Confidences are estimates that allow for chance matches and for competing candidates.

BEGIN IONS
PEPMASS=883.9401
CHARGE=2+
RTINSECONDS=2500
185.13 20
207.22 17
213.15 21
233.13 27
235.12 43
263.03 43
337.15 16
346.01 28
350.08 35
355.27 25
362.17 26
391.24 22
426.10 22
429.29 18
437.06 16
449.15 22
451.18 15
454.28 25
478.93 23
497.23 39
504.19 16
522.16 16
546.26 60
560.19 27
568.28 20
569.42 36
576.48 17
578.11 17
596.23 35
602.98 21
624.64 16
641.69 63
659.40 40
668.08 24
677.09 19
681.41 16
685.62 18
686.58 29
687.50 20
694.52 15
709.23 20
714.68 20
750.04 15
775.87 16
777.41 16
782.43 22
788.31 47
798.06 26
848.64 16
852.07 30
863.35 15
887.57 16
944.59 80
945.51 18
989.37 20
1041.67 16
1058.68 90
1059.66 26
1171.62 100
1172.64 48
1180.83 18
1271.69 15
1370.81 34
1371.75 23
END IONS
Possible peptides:
  AYDM(ox)VLNGVELGGGSIR, high, 99%
Mods: oxidation on M4 | Matched intensity: 44% | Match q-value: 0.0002 | Source protein: Aspartate--tRNA ligase (aspS, B8I3F1) | Position in protein: 480-496 | Organism: Ruminiclostridium cellulolyticum | Measured neutral mass: 1765.866 Da
Interpreted peaks: 1171.62 is y12; 1058.68 is y11; 944.59 is y10; 546.26 is y6; 1172.64 is y12 isotope; 788.31 is y8; 235.12 is b2; 659.40 is y7; 497.23 is b4; 596.23 is b5; 350.08 is b3; 1059.66 is y11 isotope; 709.23 is b6; 568.28 is a5; 945.51 is y10 isotope; 207.22 is a2; 887.57 is y9; 681.41 is a6; 848.64 is y16++; 863.35 is b8-NH3

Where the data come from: The sample: organism: Ruminiclostridium cellulolyticum + Desulfovibrio vulgaris + Methanospirillum hungatei + Methanosaeta concilii; strain: H10 + Hildenborough + JF-1 + GP6; material: cells (quad-culture cell pellet); medium: modified VM medium with 10 g/L cellulose. Proteins were proteolysed with trypsin. The instrument in this experiment was LTQ Orbitrap Elite; ions were fragmented by HCD. Fragments were measured at unit resolution, so match them within 0.5 m/z.